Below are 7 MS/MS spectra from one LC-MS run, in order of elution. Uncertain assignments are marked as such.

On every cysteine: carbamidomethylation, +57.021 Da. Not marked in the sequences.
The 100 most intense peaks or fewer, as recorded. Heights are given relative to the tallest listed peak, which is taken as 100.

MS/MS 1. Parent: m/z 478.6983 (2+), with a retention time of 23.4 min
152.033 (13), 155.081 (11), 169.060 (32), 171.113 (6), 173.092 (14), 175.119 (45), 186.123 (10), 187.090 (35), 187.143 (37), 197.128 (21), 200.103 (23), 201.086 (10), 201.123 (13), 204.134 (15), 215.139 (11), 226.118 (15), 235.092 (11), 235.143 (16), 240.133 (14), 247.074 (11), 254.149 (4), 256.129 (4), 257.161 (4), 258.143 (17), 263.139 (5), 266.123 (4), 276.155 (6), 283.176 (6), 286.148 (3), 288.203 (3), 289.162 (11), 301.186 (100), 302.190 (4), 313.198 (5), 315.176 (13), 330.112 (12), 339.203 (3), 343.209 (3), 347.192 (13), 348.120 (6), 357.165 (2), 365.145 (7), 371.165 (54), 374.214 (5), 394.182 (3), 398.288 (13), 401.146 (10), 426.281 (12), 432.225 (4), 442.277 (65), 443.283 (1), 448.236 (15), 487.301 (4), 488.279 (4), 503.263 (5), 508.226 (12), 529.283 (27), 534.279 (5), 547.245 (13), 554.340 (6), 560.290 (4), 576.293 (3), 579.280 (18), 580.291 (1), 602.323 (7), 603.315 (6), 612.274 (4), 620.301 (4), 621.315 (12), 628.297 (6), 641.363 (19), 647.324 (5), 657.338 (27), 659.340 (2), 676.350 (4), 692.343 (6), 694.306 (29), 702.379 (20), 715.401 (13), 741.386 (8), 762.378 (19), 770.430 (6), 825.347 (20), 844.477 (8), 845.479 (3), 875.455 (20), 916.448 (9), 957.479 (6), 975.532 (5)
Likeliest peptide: MMDMTAEK (0.90)
Annotation:
235.092 → a2
258.143 → y2-H2O
276.155 → y2
347.192 → y3
448.236 → y4
579.280 → y5
694.306 → y6
825.347 → y7

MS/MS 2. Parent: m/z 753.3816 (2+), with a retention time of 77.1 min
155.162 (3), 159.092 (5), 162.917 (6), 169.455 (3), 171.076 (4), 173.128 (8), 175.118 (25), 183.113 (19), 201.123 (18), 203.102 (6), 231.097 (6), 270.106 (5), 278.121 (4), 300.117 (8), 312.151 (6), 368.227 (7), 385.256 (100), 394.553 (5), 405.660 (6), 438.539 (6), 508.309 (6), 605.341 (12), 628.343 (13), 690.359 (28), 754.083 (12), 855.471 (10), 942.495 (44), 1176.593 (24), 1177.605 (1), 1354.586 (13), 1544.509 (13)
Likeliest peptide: VTESFSNLQDPLR (0.99)
Annotation:
173.128 → a2
175.118 → y1
183.113 → b2-H2O
201.123 → b2
203.102 → internal-TE-CO
231.097 → internal-TE
312.151 → b3-H2O
368.227 → y3-NH3
385.256 → y3
628.343 → y5
855.471 → y7
942.495 → y8
1176.593 → y10
1177.605 → y10 13C

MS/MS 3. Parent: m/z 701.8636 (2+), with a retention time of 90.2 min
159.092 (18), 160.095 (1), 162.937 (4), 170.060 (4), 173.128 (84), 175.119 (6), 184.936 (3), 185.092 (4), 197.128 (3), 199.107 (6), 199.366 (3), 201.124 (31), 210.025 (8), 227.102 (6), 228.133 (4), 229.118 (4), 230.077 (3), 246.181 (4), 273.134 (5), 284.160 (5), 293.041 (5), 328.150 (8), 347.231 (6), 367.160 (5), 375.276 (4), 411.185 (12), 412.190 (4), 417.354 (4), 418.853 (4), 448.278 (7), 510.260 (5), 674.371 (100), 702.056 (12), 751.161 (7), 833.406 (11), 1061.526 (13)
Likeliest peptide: SILDNWPETTVK (0.90)
Annotation:
159.092 → W immonium
160.095 → W immonium 13C
173.128 → a2
199.107 → internal-PE-CO
201.124 → b2
227.102 → internal-PE
229.118 → internal-LD
230.077 → internal-DN
246.181 → y2
328.150 → internal-PET
347.231 → y3
448.278 → y4
674.371 → y6

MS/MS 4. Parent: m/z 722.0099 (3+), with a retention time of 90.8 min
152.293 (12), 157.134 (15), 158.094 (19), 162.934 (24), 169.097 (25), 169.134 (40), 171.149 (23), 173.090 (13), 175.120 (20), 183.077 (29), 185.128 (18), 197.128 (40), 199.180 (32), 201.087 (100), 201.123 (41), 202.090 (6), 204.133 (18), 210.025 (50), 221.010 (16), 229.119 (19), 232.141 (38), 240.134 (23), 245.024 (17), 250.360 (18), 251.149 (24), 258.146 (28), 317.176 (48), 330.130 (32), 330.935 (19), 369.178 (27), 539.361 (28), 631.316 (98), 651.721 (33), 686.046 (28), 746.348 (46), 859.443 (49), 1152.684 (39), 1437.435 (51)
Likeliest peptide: [+42.0106]-SAEENPAAEPAPVIDVQGDGR (0.90)
Annotation:
158.094 → y1-NH3
173.090 → a2
175.120 → y1
183.077 → b2-H2O
201.087 → b2
202.090 → b2 13C
232.141 → y2
240.134 → internal-PAA
330.130 → b3
369.178 → internal-PAAE
631.316 → y6
746.348 → y7

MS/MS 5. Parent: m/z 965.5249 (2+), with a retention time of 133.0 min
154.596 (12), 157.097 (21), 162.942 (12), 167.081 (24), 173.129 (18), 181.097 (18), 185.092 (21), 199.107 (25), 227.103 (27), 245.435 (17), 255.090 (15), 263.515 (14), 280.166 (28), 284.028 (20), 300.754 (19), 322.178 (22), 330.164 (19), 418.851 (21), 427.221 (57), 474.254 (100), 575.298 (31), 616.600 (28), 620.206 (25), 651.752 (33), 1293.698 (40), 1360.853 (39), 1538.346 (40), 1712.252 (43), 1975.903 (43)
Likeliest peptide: EPLPSLESIYLITPTEK (0.90)
Annotation:
199.107 → a2
227.103 → b2
322.178 → b3-H2O
330.164 → internal-SLE
427.221 → internal-PSLE
474.254 → y4
575.298 → y5
1293.698 → y11

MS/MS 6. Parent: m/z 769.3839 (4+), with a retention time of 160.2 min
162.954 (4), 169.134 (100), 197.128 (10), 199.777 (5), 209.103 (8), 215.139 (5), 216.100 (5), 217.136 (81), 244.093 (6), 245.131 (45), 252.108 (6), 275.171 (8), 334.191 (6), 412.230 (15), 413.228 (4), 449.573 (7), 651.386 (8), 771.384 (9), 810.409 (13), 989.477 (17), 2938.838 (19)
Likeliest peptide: LMVDEFVTHTLPFAQINEAFDLMHAGK (0.60)
Annotation:
197.128 → internal-TL-H2O
209.103 → internal-HA
215.139 → internal-TL
216.100 → internal-NE-CO
217.136 → a2
244.093 → internal-NE
245.131 → b2
275.171 → y3
412.230 → y4
771.384 → y7
989.477 → y9

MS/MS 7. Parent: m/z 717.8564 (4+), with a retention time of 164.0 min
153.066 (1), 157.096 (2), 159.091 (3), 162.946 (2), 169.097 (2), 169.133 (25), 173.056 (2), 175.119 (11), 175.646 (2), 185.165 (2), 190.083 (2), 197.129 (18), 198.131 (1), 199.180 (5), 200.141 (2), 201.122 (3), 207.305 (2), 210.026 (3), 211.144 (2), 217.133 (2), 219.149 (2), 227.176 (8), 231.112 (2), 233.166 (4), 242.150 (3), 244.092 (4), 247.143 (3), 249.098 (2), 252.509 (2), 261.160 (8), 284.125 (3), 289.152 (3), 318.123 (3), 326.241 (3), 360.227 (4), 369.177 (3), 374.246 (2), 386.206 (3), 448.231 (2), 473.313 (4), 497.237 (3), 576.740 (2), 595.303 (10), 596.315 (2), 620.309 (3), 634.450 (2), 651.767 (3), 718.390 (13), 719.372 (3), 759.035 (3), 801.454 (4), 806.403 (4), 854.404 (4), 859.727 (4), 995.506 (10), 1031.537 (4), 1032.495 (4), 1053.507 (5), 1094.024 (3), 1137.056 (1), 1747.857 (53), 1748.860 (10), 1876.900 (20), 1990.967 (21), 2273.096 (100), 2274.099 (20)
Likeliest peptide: VPVGDQPADIEHQIRDMIMQFICR (0.90)
Annotation:
157.096 → internal-VG
169.097 → internal-PA
169.133 → a2
173.056 → internal-GD
175.119 → y1
197.129 → b2
198.131 → b2 13C
233.166 → internal-FI-CO
242.150 → internal-QI
244.092 → internal-DQ
261.160 → internal-FI
284.125 → internal-PAD
318.123 → y2-NH3
369.177 → internal-PVGD
448.231 → y3
497.237 → internal-PVGDQ
595.303 → y4
854.404 → y6
995.506 → y15²⁺
1137.056 → y18²⁺
1747.857 → y13
1748.860 → y13 13C
1876.900 → y14
2273.096 → y18
2274.099 → y18 13C

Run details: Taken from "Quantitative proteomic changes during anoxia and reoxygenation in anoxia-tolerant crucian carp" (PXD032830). The study asks how the proteome of the anoxia-tolerant crucian carp responds to anoxia and reoxygenation. Brain, heart and liver from fish kept in normoxia, five days of anoxia, or five days of anoxia plus one day of reoxygenation (six fish per group) were analysed by label-free proteomics. Tissue lysis, acetone precipitation, reduction and alkylation, trypsin digestion, ZipTip C18 cleanup; nano-LC on a 50 cm PepMap C18 column with a Q Exactive, data-dependent top-10 HCD, label-free quantification. Enzyme: trypsin. Acquisition was done on Q Exactive.